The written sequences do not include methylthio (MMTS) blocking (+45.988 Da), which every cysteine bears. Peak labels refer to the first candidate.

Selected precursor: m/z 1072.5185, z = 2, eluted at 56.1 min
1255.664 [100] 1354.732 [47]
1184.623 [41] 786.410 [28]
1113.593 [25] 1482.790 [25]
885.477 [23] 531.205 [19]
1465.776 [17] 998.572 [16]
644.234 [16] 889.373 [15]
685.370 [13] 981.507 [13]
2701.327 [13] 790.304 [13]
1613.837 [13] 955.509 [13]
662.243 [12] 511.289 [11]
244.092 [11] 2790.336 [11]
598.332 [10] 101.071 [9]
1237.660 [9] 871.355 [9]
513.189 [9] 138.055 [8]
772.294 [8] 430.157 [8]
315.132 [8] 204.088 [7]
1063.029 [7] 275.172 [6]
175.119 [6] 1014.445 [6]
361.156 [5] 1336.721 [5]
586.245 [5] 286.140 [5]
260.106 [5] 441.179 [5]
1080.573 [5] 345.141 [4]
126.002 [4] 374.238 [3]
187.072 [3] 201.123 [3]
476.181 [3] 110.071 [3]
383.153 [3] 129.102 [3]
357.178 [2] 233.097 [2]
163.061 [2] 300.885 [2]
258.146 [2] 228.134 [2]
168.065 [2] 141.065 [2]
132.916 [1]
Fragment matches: 275.17 is y2+ +QK, 374.24 is y3+ +V, 598.33 is y5+ +SH, 685.37 is y6+ +S, 786.41 is y7+ +T, 885.48 is y8+ +V, 998.57 is y9+ +I, 1113.59 is y10+ +D, 1184.62 is y11+ +A, 1255.66 is y12+ +A, 1354.73 is y13+ +V, 1482.79 is y14+ +Q, 1613.84 is y15+ +M, 187.07 is b2+ +AD, 315.13 is b3+ +Q, 430.16 is b4+ +D, 531.21 is b5+ +T, 662.24 is b6+ +M, 790.30 is b7+ +Q, 889.37 is b8+ +V, 129.10 is y1-H2O+, 258.15 is y2-NH3+, 1237.66 is y12-H2O+, 1336.72 is y13-H2O+, 1465.78 is y14-NH3+, 513.19 is b5-H2O+, 644.23 is b6-H2O+, 772.29 is b7-H2O+, 871.36 is b8-H2O+, 201.12 is VT internal, 228.13 is QV internal, 233.10 is TM internal, 244.09 is DQ internal, 260.11 is MQ internal, 345.14 is QDT internal, 357.18 is VAAD internal, 361.16 is TMQ internal, 476.18 is QDTM internal, 101.07 is immonium Q, 110.07 is immonium H
Proposed sequence: ADQDTMQVAADIVTSSHVQK
Reliability: high
Alternative assignments: none found
Mods: none | Calculated monoisotopic mass: 2143.0215 Da | Precursor error: +0.4 ppm | Bonds covered: 16 of 19 | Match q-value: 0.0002 | Protein match: Vitellogenin (EOD39_12989, A0A662YPP2) | Location: 404-423

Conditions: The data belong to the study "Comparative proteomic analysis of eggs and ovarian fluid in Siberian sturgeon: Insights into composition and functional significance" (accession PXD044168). This one is from Acipenser baerii. The digest was prepared with trypsin. Spectra from Orbitrap Exploris 480.